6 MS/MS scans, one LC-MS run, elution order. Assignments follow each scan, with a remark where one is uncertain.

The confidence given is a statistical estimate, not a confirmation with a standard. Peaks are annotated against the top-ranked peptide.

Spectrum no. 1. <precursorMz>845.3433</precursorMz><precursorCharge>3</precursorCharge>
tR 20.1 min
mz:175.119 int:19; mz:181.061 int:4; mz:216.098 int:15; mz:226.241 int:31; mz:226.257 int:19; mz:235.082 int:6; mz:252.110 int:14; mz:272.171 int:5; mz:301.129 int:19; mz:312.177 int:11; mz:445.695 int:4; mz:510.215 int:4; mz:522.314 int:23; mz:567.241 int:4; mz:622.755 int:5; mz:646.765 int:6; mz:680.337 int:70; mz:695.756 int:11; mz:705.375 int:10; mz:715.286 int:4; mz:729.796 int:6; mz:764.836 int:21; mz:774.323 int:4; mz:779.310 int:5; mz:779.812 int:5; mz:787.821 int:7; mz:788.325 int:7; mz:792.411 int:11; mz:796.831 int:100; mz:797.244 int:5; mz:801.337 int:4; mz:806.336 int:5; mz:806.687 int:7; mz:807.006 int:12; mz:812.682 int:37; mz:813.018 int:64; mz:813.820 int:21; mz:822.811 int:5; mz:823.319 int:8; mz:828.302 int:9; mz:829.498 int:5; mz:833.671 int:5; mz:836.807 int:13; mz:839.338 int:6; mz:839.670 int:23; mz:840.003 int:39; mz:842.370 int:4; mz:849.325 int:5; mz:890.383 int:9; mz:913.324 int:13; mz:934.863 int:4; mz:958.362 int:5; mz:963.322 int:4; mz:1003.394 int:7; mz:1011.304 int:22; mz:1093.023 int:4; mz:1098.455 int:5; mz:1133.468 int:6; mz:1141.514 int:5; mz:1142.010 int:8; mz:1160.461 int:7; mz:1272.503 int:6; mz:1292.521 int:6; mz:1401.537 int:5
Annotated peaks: 175.119 y_1 | 216.098 b_2 | 312.177 y_2 | 445.695 y_7++ | 510.215 y_8++ | 522.314 y_4 | 567.241 y_9++ | 622.755 y_10-H2O++ | 705.375 y_6-H3PO4 | 792.411 y_7-H3PO4 | 812.682 parent-H3PO4+++ | 813.018 parent-H3PO4+++ iso1 | 813.820 b_15-H2O++ | 822.811 b_15++ | 823.319 b_8-NH3 | 839.338 parent-H2O+++ | 839.670 parent-NH3+++ | 840.003 parent-NH3+++ iso1 | 842.370 y_15-H3PO4++ | 890.383 y_7 | 934.863 y_16++ | 1003.394 y_17++ | 1133.468 y_9 | 1272.503 b_12 | 1401.537 b_13
Sequence: SQGQQHSSESSEENESNS(ph)PLHR
Conf.: strong

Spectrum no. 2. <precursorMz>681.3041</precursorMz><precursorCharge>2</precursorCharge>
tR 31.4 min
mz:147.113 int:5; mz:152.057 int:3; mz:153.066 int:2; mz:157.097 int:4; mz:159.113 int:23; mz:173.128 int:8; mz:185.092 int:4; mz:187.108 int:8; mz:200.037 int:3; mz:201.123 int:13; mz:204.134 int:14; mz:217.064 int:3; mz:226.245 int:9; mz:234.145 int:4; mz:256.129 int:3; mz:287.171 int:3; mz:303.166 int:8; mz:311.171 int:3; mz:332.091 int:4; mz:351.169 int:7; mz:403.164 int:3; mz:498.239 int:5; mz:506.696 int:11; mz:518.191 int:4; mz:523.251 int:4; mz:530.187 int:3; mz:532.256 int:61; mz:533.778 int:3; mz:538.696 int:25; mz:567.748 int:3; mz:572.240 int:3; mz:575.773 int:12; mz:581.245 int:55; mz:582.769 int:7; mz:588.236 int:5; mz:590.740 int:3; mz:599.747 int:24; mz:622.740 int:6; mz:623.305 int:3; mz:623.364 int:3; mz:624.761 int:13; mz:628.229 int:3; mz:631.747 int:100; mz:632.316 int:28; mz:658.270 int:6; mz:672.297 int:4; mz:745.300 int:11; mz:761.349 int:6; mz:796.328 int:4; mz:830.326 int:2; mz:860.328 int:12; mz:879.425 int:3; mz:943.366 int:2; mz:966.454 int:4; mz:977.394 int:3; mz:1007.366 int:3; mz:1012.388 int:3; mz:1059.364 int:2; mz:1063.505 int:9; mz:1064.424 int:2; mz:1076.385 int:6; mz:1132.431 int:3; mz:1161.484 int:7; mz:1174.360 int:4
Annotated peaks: 147.113 y_1 | 157.097 int(SP-CO) | 173.128 a_2 | 185.092 int(SP) | 201.123 b_2 | 234.145 y_2 | 303.166 y_3-H3PO4 | 532.256 y_10-H3PO4++ | 572.240 y_10-H2O++ | 575.773 y_11-H3PO4++ | 581.245 y_10++ | 624.761 y_11++ | 632.316 parent-H3PO4++ | 672.297 parent-H2O++ | 830.326 y_7 | 879.425 y_8-H3PO4 | 966.454 y_9-H3PO4 | 977.394 y_8 | 1063.505 y_10-H3PO4 | 1064.424 y_9 | 1161.484 y_10
Sequence: ISPSFDDAKS(ph)SK
Conf.: strong
Lower-ranked matches: ISPSFDDAKSS(ph)K, very weak
The peaks do not settle the modification site.

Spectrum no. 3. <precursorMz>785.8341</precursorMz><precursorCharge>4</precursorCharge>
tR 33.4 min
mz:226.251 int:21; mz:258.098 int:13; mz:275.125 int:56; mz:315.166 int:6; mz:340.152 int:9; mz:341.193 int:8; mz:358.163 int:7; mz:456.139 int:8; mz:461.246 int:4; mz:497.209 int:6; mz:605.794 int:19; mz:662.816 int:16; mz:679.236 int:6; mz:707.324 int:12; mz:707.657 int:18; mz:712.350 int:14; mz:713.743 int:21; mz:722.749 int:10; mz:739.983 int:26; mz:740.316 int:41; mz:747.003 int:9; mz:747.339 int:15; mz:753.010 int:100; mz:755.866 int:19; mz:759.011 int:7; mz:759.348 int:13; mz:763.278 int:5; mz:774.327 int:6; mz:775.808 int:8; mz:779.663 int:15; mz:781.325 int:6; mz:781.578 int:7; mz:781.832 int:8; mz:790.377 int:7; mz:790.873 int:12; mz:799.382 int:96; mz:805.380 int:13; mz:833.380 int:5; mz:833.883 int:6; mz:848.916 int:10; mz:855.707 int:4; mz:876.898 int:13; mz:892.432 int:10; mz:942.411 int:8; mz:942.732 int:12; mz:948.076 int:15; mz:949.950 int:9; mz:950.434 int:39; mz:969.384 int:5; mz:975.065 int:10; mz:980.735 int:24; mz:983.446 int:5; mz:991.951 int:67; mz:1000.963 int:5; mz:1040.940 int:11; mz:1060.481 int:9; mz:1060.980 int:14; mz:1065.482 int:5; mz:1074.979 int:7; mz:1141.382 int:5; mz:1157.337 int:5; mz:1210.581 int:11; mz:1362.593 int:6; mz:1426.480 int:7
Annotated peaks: 315.166 b_3 | 341.193 y_3 | 605.794 y_11++ | 662.816 y_12++ | 679.236 b_11++ | 712.350 y_13++ | 713.743 b_12-H2O++ | 722.749 b_12++ | 755.866 y_14++ | 763.278 b_13-H2O++ | 781.325 parent-H2O++++ | 781.578 parent-NH3++++ | 781.832 parent-NH3++++ iso1 | 790.377 y_15-H2O++ | 790.873 y_15-NH3++ | 799.382 y_15++ | 848.916 y_16++ | 892.432 y_17++ | 949.950 y_18++ | 980.735 y_26+++ | 991.951 y_19-NH3++ | 1141.382 b_9 | 1210.581 y_11 | 1426.480 b_12-H2O
Sequence: TVNY(ph)DSHDETDSVSSVNPDNGKDKDHGK
Conf.: moderate
Lower-ranked matches: TVNYDS(ph)HDETDSVSSVNPDNGKDKDHGK, very weak
The peaks do not settle the modification site.

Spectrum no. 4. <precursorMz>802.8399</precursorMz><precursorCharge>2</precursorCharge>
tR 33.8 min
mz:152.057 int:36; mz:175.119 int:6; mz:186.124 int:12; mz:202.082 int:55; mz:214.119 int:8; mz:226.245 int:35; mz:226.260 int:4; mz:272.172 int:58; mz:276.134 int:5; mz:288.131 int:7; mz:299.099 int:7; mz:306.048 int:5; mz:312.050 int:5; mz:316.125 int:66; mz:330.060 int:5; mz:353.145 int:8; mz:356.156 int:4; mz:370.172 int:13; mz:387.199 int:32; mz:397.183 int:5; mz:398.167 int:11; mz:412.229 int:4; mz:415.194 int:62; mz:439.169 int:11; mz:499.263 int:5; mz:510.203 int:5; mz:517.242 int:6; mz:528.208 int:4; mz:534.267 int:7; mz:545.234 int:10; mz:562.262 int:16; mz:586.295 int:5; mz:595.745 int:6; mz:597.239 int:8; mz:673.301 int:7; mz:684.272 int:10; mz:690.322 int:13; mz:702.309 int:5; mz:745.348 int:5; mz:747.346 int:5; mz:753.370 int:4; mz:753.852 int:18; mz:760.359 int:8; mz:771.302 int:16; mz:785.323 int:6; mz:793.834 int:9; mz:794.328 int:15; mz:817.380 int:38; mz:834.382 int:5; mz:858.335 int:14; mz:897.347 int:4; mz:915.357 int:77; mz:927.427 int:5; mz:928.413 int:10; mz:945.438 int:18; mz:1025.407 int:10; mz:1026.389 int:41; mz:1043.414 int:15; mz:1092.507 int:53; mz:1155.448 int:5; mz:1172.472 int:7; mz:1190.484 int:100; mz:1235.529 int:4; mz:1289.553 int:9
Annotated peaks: 175.119 y_1 | 186.124 int(NV-CO) | 202.082 b_2 | 214.119 int(NV) | 272.172 y_2 | 276.134 int(FQ) | 288.131 a_3 | 299.099 b_3-NH3 | 316.125 b_3 | 387.199 a_4 | 397.183 b_4-H2O | 398.167 b_4-NH3 | 412.229 y_4-H3PO4 | 415.194 b_4 | 439.169 y_3 | 499.263 y_5-H3PO4 | 510.203 y_4 | 534.267 a_5 | 545.234 b_5-NH3 | 562.262 b_5 | 586.295 y_6-H3PO4 | 595.745 y_11++ | 597.239 y_5 | 684.272 y_6 | 690.322 b_6 | 747.346 b_7 | 753.852 parent-H3PO4++ | 760.359 y_8-H3PO4 | 771.302 y_7 | 793.834 parent-H2O++ | 794.328 parent-NH3++ | 817.380 y_9-H3PO4 | 834.382 b_8 | 858.335 y_8 | 897.347 y_9-H2O | 915.357 y_9 | 945.438 y_10-H3PO4 | 1025.407 y_10-H2O | 1026.389 y_10-NH3 | 1043.414 y_10 | 1092.507 y_11-H3PO4 | 1172.472 y_11-H2O | 1190.484 y_11 | 1235.529 b_13-H3PO4 | 1289.553 y_12
Sequence: SNNVFQGSSSSAS(ph)PR
Conf.: very strong

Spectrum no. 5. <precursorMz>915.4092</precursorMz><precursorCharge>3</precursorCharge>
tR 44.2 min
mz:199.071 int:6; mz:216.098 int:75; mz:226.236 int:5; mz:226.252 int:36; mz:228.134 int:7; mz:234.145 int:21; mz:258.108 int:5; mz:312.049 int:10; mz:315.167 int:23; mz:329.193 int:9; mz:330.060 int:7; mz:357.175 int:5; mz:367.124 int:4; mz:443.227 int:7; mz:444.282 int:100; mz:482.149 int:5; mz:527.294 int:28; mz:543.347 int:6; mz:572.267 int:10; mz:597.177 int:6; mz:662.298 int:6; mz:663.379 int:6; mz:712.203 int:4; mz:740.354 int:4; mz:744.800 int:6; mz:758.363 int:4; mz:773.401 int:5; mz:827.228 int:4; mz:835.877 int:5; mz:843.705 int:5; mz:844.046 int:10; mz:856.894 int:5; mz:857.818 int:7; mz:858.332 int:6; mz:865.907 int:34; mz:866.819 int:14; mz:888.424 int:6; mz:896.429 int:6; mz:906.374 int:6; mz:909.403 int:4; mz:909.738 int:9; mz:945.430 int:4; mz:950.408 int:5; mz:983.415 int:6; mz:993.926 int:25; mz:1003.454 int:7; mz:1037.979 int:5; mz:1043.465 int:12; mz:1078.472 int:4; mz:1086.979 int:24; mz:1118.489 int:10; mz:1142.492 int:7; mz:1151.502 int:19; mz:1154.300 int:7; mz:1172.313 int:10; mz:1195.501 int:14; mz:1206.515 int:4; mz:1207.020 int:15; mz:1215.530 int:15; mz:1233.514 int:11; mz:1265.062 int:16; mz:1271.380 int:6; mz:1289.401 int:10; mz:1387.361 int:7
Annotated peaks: 199.071 b_2-NH3 | 216.098 b_2 | 228.134 int(QV) | 258.108 int(QE) | 315.167 b_3 | 329.193 y_3 | 357.175 int(VQE) | 443.227 b_4 | 527.294 y_5 | 572.267 b_5 | 662.298 y_12++ | 740.354 b_7-H2O | 758.363 b_7 | 835.877 y_15++ | 843.705 y_23+++ | 844.046 y_23+++ iso1 | 909.403 parent-H2O+++ | 909.738 parent-NH3+++ | 950.408 y_17++ | 983.415 y_9 | 993.926 y_18++ | 1043.465 y_19++ | 1078.472 y_20-NH3++ | 1086.979 y_20++ | 1142.492 y_21-H2O++ | 1151.502 y_21++ | 1195.501 y_11 | 1206.515 y_22-H2O++ | 1207.020 y_22-NH3++ | 1215.530 y_22++ | 1265.062 y_23++
Sequence: SQVQESVSNDTM(ox)VKPDSSTT(ph)PTPGR
Conf.: weak
Lower-ranked matches: SQVQESVSNDTM(ox)VKPDSS(ph)TTPTPGR, very weak; SQVQESVSNDTM(ox)VKPDS(ph)STTPTPGR, very weak; SQVQESVSNDTM(ox)VKPDSST(ph)TPTPGR, very weak
The peaks do not settle the modification site.

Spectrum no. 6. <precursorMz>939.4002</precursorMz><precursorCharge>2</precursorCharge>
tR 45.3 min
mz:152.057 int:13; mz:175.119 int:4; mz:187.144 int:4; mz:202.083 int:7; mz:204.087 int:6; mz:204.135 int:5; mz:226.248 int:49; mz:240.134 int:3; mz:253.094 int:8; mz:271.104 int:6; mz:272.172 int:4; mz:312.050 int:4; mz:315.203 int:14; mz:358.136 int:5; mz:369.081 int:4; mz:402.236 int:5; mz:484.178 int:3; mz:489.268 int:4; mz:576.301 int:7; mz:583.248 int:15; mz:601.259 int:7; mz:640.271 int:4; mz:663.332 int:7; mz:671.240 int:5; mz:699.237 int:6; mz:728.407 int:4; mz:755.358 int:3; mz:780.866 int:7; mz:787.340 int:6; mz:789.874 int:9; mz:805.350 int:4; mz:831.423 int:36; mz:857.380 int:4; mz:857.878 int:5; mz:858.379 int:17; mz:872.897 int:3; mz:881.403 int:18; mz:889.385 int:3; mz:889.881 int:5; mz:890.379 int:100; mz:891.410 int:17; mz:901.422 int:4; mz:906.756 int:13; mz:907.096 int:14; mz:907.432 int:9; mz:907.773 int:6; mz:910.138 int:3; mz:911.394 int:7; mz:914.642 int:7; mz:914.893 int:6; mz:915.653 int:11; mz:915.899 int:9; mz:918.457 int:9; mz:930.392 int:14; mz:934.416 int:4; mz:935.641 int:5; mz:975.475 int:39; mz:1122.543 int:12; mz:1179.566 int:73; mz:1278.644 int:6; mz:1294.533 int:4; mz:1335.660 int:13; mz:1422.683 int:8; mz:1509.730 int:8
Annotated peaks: 202.083 b_2 | 271.104 b_3-H3PO4 | 315.203 y_3 | 358.136 b_4-H3PO4 | 369.081 b_3 | 402.236 y_4 | 489.268 y_5 | 576.301 y_6 | 601.259 b_7-H3PO4 | 663.332 y_7 | 671.240 a_7 | 699.237 b_7 | 755.358 y_17++ | 789.874 y_18-H3PO4++ | 805.350 b_9-H3PO4 | 831.423 y_9 | 901.422 y_10-NH3 | 918.457 y_10 | 930.392 parent-H2O++ | 975.475 y_11 | 1122.543 y_12 | 1179.566 y_13 | 1278.644 y_14 | 1335.660 y_15 | 1422.683 y_16 | 1509.730 y_17
Sequence: NSS(ph)SSGVGFGSPASSSSPAK
Conf.: strong

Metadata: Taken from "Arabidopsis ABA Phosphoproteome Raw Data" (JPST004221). Taxonomy: Arabidopsis thaliana. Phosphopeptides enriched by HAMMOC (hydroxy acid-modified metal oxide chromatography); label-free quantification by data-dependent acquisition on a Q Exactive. Recorded for this sample: strain: Col-0; genotype: wild type; material: shoot; treatment: abscisic acid (ABA); dose: 50 µM; time: 90 min; extract: phosphopeptide enrichment (HAMMOC). Protease used: trypsin. MS instrument: Q Exactive | fragmentation: HCD.